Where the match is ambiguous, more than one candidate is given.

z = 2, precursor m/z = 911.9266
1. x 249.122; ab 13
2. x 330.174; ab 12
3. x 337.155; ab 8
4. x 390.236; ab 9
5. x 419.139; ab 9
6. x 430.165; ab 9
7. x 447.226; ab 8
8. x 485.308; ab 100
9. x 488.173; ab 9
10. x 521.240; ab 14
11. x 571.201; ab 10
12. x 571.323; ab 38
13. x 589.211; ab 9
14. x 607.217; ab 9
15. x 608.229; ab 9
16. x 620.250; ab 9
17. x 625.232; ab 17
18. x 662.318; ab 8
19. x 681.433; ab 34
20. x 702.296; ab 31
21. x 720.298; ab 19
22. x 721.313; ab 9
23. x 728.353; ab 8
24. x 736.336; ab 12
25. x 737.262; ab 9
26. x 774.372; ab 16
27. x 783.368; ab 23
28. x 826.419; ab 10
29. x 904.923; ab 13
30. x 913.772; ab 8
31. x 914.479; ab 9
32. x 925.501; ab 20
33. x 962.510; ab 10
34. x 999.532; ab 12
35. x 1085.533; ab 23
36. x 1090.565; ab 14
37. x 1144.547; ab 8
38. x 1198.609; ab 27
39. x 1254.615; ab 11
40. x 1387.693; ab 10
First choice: EFC(cam)STLC(cam)DEPVPQLK
Confidence: highly likely
Alternative assignments: none found
Elemental formula: C78H123N19O27S2; Explained intensity: 43%; Bonds covered: 5 of 14; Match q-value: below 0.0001; Precursor neutral mass: 1821.839 Da; Residues whose order the peaks leave open: E1-T5, D8-E9, P10-V11, P12-K15
Peak annotations:
485.308,y4
681.433,y6
1198.609,y10
1085.533,y9
925.501,y8
720.298,b6-H2O
625.232,b5
249.122,a2
419.139,b3-H2O
607.217,b5-H2O

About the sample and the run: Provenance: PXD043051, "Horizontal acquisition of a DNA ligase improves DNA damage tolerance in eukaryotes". The analysed material came from Adineta vaga. Experimental condition: material: whole animal soluble protein extract. Proteins were subjected to digestion with trypsin. Instrument = timsTOF Pro.